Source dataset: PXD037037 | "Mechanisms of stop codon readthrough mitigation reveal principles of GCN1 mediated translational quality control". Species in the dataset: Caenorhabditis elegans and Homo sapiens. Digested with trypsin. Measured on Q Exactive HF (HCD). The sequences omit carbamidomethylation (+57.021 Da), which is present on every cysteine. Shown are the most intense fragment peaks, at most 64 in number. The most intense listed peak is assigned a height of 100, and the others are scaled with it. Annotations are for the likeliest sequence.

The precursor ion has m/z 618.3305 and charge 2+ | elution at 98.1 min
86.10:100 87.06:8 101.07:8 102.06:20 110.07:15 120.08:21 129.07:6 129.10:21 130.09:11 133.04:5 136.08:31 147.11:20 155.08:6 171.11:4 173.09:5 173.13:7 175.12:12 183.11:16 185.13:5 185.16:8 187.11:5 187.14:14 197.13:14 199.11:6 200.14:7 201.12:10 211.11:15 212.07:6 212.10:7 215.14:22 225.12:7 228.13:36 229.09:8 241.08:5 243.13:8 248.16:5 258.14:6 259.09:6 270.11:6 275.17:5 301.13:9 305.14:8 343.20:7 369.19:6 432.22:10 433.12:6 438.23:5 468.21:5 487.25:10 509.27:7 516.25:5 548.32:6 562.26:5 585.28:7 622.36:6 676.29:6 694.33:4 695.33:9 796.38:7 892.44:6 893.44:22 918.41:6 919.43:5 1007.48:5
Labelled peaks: 147.11 -> y1, 275.17 -> y2, 438.23 -> y3, 509.27 -> y4, 622.36 -> y5, 243.13 -> b2, 129.10 -> y1-H2O, 130.09 -> y1-NH3, 258.14 -> y2-NH3, 225.12 -> b2-H2O, 102.06 -> a1, 215.14 -> a2, 86.10 -> Imm-L/I, 101.07 -> Imm-Q, 136.08 -> Imm-Y
Rank 1: ELEELIAYQK
Probability: 0.99
Other candidates: nothing close
Molecular formula: C56H90N12O19; Monoisotopic mass: 1234.6445 Da; Error: +1.6 ppm; Matched intensity: 40%; Bond coverage: 6 of 9; Taxon: Caenorhabditis elegans